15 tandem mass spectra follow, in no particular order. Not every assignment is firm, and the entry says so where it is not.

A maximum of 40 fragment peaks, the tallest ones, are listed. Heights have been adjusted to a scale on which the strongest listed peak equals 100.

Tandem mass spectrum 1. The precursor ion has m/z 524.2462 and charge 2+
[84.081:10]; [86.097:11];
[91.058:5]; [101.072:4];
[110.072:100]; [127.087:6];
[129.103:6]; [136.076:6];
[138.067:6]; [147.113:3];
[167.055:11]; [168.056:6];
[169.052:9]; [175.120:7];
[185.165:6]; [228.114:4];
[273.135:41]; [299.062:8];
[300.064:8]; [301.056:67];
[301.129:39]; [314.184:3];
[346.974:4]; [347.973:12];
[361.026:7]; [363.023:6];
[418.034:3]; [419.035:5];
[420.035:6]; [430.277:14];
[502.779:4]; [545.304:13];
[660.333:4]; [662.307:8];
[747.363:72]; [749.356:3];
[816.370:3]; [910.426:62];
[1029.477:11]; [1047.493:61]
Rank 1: not identified
Precursor neutral mass: 1046.478 Da

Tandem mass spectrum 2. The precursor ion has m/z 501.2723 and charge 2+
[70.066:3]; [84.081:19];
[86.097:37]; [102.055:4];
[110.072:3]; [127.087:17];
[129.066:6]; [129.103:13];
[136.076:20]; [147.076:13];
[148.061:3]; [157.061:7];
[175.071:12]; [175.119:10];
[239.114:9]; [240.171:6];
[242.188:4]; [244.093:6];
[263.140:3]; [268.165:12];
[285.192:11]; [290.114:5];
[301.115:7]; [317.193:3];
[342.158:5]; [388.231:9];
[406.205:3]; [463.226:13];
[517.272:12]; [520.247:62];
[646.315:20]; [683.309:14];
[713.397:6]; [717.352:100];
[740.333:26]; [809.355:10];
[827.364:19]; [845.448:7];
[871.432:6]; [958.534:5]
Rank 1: LK[Carbamyl]AEEAAAR - 0.50; or [Carbamyl]-LKAEEAAAR - 0.30
Positional isomers that this scan does not fully resolve.
Precursor neutral mass: 1000.530 Da
Ion assignments under the best match: 86.10 is immonium L/I; 102.06 is immonium E; 175.12 is y1; 268.17 is b2-NH3; 285.19 is b2; 317.19 is y3; 388.23 is y4; 517.27 is y5; 646.32 is y6; 717.35 is y7; 871.43 is y8-NH3

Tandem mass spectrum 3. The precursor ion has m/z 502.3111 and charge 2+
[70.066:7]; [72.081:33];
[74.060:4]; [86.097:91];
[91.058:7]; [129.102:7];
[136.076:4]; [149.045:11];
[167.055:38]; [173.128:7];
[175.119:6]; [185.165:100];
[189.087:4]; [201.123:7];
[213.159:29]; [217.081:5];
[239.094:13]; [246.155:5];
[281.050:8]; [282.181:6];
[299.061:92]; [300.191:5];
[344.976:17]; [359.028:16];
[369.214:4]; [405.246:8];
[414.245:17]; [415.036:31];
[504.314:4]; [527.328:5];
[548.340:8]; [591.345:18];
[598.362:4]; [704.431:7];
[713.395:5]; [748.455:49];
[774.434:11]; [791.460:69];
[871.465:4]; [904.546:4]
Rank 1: VISLSVK[Carbamyl]SK - 0.90
Backbone bonds with an ion: 6 of 8 | Organism: Pseudomonas aeruginosa | Precursor neutral mass: 1002.608 Da
Ion assignments: 72.08 is immonium V; 86.10 is immonium L/I; 129.10 is y1-H2O; 173.13 is internal IS-CO; 185.17 is a2; 201.12 is internal IS; 213.16 is b2; 282.18 is b3-H2O; 300.19 is b3; 405.25 is y3; 504.31 is y4; 591.35 is y5; 704.43 is y6; 774.43 is y7-NH3; 791.46 is y7; 904.55 is y8

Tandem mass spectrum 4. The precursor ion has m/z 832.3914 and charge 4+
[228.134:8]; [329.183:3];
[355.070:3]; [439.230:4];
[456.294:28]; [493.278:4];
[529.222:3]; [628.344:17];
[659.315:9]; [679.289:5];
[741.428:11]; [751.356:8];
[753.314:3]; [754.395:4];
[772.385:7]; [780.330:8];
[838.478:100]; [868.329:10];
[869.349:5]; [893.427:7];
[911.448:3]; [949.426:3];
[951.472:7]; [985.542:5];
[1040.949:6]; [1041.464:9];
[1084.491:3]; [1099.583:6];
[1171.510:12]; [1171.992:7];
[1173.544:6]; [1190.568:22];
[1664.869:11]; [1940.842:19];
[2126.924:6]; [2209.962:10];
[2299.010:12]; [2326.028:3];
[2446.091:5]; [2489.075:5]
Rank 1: AGPHSTSDDPSK[Carbamyl]YRPADDWTNFPLGDPIAR - 0.35
Precursor neutral mass: 3325.536 Da
Ion assignments: 456.29 is y4; 493.28 is y9²⁺; 628.34 is y6; 741.43 is y7; 753.31 is b8; 838.48 is y8; 985.54 is y9; 1099.58 is y10; 1171.51 is b21²⁺; 1940.84 is b18; 2126.92 is b19; 2209.96 is b20-H2O; 2489.08 is b22

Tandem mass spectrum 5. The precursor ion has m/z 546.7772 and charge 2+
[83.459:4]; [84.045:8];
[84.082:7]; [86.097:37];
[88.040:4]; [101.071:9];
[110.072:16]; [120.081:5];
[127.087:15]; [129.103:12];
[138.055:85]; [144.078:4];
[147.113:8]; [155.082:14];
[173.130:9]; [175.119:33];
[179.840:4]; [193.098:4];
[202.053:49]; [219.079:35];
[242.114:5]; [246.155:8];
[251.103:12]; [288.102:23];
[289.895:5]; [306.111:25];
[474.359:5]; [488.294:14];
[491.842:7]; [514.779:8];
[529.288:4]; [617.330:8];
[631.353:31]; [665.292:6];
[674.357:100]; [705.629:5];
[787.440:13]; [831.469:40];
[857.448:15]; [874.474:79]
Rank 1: AM[Oxidation]SIGEAK[Carbamyl]AR - 0.90
Backbone bonds with an ion: 7 of 9 | Organism: Pseudomonas aeruginosa | Precursor neutral mass: 1091.540 Da
Ion assignments: 84.05 is immonium E-H2O; 86.10 is immonium L/I; 155.08 is b2-CH4SO; 175.12 is y1; 219.08 is b2; 242.11 is b3-CH4SO; 246.16 is y2; 288.10 is b3-H2O; 306.11 is b3; 488.29 is y4; 514.78 is prec-CH4SO²⁺; 617.33 is y5; 674.36 is y6; 787.44 is y7; 857.45 is y8-NH3; 874.47 is y8

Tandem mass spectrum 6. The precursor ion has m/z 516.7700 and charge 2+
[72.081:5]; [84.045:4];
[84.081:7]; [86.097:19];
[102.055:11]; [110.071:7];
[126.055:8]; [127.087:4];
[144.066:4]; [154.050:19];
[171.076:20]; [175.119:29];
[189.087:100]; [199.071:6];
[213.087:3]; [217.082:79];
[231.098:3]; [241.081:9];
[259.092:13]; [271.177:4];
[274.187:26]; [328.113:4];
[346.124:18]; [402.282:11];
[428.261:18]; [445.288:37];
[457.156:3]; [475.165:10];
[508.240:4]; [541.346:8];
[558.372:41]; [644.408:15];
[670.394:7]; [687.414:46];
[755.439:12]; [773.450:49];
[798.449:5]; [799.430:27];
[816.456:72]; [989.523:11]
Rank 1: SEEEIK[Carbamyl]VR - 0.90
Backbone bonds with an ion: 6 of 7 | Organism: Pseudomonas aeruginosa | Precursor neutral mass: 1031.525 Da
Ion assignments: 72.08 is immonium V; 84.05 is immonium E-H2O; 86.10 is immonium L/I; 102.06 is immonium E; 175.12 is y1; 189.09 is a2; 199.07 is b2-H2O; 217.08 is b2; 231.10 is internal EE-CO; 241.08 is internal EE-H2O; 259.09 is internal EE; 271.18 is y4-NH3²⁺; 274.19 is y2; 328.11 is b3-H2O; 346.12 is b3; 428.26 is y3-NH3; 445.29 is y3; 457.16 is b4-H2O; 475.17 is b4; 541.35 is y4-NH3; 558.37 is y4; 687.41 is y5; 798.45 is y6-H2O; 799.43 is y6-NH3; 816.46 is y6

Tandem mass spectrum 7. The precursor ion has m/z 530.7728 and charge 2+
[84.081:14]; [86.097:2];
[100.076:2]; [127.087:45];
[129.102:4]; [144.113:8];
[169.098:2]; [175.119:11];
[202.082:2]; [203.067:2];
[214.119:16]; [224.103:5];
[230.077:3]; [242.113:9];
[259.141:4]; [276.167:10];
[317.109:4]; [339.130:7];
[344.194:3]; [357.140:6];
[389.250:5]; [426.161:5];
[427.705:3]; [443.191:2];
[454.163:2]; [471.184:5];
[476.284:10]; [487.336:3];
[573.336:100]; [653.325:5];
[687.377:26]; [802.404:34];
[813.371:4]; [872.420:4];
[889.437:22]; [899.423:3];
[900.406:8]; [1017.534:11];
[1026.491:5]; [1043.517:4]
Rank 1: K[Carbamyl]SDNPSITR - 0.60; or [Carbamyl]-KSDNPSITR - 0.25
Positional isomers that this scan does not fully resolve.
Organism: Pseudomonas aeruginosa | Precursor neutral mass: 1059.531 Da
Ion assignments under the best match: 86.10 is immonium L/I; 144.11 is a1; 175.12 is y1; 202.08 is internal DN-CO; 203.07 is internal SD; 230.08 is internal DN; 242.11 is b2-NH3; 259.14 is b2; 276.17 is y2; 317.11 is internal SDN; 344.19 is y6²⁺; 357.14 is b3-NH3; 389.25 is y3; 471.18 is b4-NH3; 476.28 is y4; 573.34 is y5; 687.38 is y6; 802.40 is y7; 889.44 is y8

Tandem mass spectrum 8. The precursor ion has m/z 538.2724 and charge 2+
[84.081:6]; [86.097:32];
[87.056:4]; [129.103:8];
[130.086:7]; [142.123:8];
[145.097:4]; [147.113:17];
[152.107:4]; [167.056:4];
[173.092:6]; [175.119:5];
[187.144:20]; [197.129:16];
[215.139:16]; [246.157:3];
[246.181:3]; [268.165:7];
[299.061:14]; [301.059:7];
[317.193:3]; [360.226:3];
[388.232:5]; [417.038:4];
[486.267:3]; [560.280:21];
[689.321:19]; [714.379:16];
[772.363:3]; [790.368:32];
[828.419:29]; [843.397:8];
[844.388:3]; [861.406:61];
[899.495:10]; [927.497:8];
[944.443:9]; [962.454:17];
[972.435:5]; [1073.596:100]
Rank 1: LTATED[Carbamidomethyl]AAAR - 0.75
Precursor neutral mass: 1074.530 Da
Ion assignments: 86.10 is immonium L/I; 145.10 is internal TA-CO; 173.09 is internal TA; 175.12 is y1; 187.14 is a2; 197.13 is b2-H2O; 215.14 is b2; 246.16 is y2; 268.17 is b3-H2O; 317.19 is y3; 388.23 is y4; 560.28 is y5; 689.32 is y6; 772.36 is y7-H2O; 790.37 is y7; 843.40 is y8-H2O; 861.41 is y8; 944.44 is y9-H2O; 962.45 is y9

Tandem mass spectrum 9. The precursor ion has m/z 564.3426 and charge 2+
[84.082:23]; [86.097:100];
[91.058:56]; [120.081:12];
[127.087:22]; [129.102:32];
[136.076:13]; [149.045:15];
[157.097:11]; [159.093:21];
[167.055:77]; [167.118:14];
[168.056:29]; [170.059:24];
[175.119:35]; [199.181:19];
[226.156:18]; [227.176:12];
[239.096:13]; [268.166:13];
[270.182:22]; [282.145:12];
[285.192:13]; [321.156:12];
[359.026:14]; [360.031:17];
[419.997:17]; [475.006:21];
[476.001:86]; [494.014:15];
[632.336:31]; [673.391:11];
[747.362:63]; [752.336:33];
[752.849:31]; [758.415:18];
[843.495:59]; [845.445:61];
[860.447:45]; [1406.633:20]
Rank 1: no peptide assigned
Precursor neutral mass: 1126.671 Da

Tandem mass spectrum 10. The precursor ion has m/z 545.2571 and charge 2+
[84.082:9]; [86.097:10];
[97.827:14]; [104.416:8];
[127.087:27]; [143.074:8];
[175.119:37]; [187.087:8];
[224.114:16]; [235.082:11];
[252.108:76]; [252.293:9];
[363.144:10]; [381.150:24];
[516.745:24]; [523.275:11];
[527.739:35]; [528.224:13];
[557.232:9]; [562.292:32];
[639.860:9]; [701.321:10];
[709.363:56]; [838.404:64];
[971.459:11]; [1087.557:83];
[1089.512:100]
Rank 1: GH[Carbamidomethyl]EFGATTGR - 0.35
Precursor neutral mass: 1088.500 Da
Ion assignments: 175.12 is y1; 224.11 is a2; 252.11 is b2; 363.14 is b3-H2O; 381.15 is b3; 516.75 is y9²⁺; 528.22 is b4; 562.29 is y6; 709.36 is y7; 838.40 is y8

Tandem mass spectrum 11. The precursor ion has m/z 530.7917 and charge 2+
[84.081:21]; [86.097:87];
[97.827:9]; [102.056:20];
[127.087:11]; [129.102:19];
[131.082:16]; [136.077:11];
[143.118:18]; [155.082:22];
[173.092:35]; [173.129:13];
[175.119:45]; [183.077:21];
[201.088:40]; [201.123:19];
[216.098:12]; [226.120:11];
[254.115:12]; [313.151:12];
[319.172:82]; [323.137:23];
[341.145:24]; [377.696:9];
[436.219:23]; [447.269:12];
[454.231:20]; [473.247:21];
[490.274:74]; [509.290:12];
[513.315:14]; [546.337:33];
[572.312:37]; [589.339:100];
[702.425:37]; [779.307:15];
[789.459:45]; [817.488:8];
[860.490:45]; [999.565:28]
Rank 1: EAASLVK[Carbamyl]GSR - 0.90
Backbone bonds with an ion: 7 of 9 | Organism: Pseudomonas aeruginosa | Precursor neutral mass: 1059.569 Da
Ion assignments: 86.10 is immonium L/I; 102.06 is a1; 173.09 is a2; 173.13 is internal SL-CO; 175.12 is y1; 183.08 is b2-H2O; 201.09 is b2; 201.12 is internal SL; 254.12 is b3-H2O; 319.17 is y3; 341.15 is b4-H2O; 454.23 is b5-H2O; 473.25 is y4-NH3; 490.27 is y4; 572.31 is y5-NH3; 589.34 is y5; 702.43 is y6; 789.46 is y7; 860.49 is y8

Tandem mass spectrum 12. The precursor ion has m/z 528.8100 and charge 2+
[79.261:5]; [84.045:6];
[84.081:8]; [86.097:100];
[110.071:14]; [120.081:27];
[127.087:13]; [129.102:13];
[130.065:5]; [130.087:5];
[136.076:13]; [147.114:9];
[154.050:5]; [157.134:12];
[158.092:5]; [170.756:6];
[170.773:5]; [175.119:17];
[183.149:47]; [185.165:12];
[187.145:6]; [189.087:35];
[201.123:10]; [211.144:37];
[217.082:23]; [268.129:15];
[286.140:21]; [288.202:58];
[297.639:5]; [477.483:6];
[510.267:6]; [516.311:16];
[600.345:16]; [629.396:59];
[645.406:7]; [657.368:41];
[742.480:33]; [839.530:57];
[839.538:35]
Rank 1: SEPLILDLR selected as M+1 - 0.99
Backbone bonds with an ion: 6 of 8 | Precursor neutral mass: 1055.605 Da (M+1 peak)
Ion assignments: 84.05 is immonium E-H2O; 86.10 is immonium L/I; 158.09 is y1-NH3; 175.12 is y1; 183.15 is internal PL-CO; 189.09 is a2; 211.14 is internal PL; 217.08 is b2; 286.14 is a3; 288.20 is y2; 516.31 is y4; 629.40 is y5; 742.48 is y6; 839.54 is y7

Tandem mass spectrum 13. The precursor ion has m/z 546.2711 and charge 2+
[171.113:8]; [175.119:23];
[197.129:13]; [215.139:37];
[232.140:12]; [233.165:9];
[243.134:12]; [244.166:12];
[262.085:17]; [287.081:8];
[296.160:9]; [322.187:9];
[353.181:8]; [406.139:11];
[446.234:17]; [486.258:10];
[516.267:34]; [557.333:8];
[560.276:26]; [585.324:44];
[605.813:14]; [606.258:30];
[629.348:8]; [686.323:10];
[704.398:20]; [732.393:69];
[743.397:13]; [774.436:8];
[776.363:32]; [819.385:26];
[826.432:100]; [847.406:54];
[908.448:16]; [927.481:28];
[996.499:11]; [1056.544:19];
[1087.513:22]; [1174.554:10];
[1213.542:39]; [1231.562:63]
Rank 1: ELAGLC[Carbamidomethyl]VDGR selected as M+2 - 0.90
Backbone bonds with an ion: 6 of 9 | Organism: Pseudomonas aeruginosa | Precursor neutral mass: 1090.528 Da (M+2 peak)
Ion assignments: 175.12 is y1; 215.14 is a2; 232.14 is y2; 243.13 is b2; 296.16 is b3-H2O; 353.18 is b4-H2O; 446.23 is y4; 606.26 is y5; 776.36 is y7; 847.41 is y8

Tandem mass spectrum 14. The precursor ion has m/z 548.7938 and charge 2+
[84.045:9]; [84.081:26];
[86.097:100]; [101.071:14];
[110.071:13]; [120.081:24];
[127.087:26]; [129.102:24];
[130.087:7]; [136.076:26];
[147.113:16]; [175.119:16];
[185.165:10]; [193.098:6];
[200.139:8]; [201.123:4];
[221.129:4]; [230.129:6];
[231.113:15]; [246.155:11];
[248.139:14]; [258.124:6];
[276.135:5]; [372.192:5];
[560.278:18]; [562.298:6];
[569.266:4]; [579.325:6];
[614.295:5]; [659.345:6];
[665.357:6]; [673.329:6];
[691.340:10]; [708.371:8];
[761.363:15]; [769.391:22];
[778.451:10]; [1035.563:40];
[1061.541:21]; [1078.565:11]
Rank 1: QFIENFK[Carbamyl]K - 0.90
Backbone bonds with an ion: 4 of 7 | Organism: Pseudomonas aeruginosa | Precursor neutral mass: 1095.573 Da
Ion assignments: 84.05 is immonium E-H2O; 84.08 is immonium K-NH3; 86.10 is immonium L/I; 101.07 is a1; 120.08 is immonium F; 129.10 is y1-H2O; 130.09 is y1-NH3; 147.11 is y1; 248.14 is a2; 258.12 is b2-H2O; 276.14 is b2; 372.19 is b3-NH3; 562.30 is y4-NH3; 579.33 is y4; 614.30 is b5-H2O; 691.34 is y5-NH3; 708.37 is y5; 761.36 is b6-H2O

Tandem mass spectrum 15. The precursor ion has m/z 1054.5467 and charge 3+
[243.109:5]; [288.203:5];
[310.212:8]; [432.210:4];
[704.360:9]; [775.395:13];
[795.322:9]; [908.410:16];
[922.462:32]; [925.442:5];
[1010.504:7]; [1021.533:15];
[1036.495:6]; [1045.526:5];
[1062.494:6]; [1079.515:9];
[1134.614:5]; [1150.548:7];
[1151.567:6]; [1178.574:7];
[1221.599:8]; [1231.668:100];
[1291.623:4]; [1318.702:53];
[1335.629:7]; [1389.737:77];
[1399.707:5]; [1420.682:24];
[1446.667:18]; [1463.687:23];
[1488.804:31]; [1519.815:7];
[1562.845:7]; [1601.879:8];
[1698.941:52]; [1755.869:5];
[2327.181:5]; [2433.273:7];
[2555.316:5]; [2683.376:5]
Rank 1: GDHELNEIK[Carbamyl]AANQPLVASPLVFASEAEIR - 0.90
Backbone bonds with an ion: 17 of 28 | Organism: Pseudomonas aeruginosa | Precursor neutral mass: 3160.618 Da
Ion assignments: 243.11 is internal NQ; 288.20 is y2; 310.21 is internal PLV; 704.36 is y6; 775.40 is y7; 795.32 is b7; 908.41 is b8; 922.46 is y8; 1021.53 is y9; 1062.49 is b9-NH3; 1079.52 is b9; 1134.61 is y10; 1150.55 is b10; 1231.67 is y11; 1318.70 is y12; 1335.63 is b12; 1389.74 is y13; 1446.67 is b13-NH3; 1463.69 is b13; 1488.80 is y14; 1601.88 is y15; 1698.94 is y16; 1755.87 is b16-NH3

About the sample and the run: The sample is from Pseudomonas aeruginosa BWHPSA046. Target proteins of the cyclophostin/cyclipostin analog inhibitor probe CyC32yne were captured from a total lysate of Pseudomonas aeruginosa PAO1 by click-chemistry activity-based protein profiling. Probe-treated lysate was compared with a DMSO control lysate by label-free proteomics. Proteolytic enzyme: trypsin. MS/MS acquired on Q Exactive Plus. Fragment m/z values are singly charged equivalents where a charge could be assigned, and as recorded otherwise.